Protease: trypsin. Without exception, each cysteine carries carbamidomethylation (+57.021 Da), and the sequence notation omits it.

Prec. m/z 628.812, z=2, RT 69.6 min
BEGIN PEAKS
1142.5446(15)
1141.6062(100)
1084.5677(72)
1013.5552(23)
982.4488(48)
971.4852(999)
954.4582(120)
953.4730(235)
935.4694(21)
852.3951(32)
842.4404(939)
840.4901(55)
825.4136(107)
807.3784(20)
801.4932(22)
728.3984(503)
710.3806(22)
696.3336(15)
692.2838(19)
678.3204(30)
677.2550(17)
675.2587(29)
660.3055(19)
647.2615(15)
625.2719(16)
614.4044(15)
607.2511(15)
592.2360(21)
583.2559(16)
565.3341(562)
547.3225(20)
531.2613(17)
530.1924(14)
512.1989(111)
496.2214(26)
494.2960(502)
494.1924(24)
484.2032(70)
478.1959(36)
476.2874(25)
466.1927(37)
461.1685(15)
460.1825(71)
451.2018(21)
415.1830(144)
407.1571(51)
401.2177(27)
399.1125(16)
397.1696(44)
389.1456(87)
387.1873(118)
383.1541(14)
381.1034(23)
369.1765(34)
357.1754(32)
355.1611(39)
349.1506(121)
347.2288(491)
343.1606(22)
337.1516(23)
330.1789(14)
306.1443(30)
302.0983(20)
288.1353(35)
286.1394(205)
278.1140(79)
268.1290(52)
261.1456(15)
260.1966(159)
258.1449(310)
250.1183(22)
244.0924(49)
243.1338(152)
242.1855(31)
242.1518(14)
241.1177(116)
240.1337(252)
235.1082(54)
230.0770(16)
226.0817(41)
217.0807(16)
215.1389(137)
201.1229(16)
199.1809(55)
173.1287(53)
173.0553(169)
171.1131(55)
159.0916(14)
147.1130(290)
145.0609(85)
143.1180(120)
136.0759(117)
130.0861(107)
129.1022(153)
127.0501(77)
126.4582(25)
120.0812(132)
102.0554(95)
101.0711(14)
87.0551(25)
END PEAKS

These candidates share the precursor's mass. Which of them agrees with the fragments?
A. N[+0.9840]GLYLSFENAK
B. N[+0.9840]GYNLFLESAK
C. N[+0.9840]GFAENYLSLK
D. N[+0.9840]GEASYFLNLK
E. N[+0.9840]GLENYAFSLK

The answer is E, N[+0.9840]GLENYAFSLK. Match counts for b and y ions: 6 for A, 4 for B, 6 for C, 6 for D and 13 for E.

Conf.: 0.99
Peak labels:
y8: 971.49
y7: 842.44
y5: 565.33
y6: 728.40
y4: 494.30
y3: 347.23
a3: 258.14
y1: 147.11
y8-H2O: 953.47
b3: 286.14
b2: 173.06
y2: 260.20
y1-H2O: 129.10
int LE: 243.13
b4: 415.18
int LE-CO: 215.14
immonium F: 120.08
int NYA: 349.15
int GL-CO: 143.12
y8-NH3: 954.46
a4: 387.19
immonium Y: 136.08
b5-NH3: 512.20
y7-NH3: 825.41
y1-NH3: 130.09
immonium E: 102.06
int ENY-H2O: 389.15
a2: 145.06
int NY: 278.11
y9: 1084.57
int GL: 171.11
int YA: 235.11
int SL-CO: 173.13
b3-H2O: 268.13
int ENY: 407.16
int EN: 244.09
b4-H2O: 397.17
int EN-H2O: 226.08
int ENYA: 478.20
int AFS-H2O: 288.14
int LEN: 357.18
y2-H2O: 242.19
int AFS: 306.14
b6-NH3: 675.26
int NYAF: 496.22
immonium N: 87.06
y4-H2O: 476.29
y6-H2O: 710.38
int NY-CO: 250.12
y5-H2O: 547.32
b6: 692.28
int SL: 201.12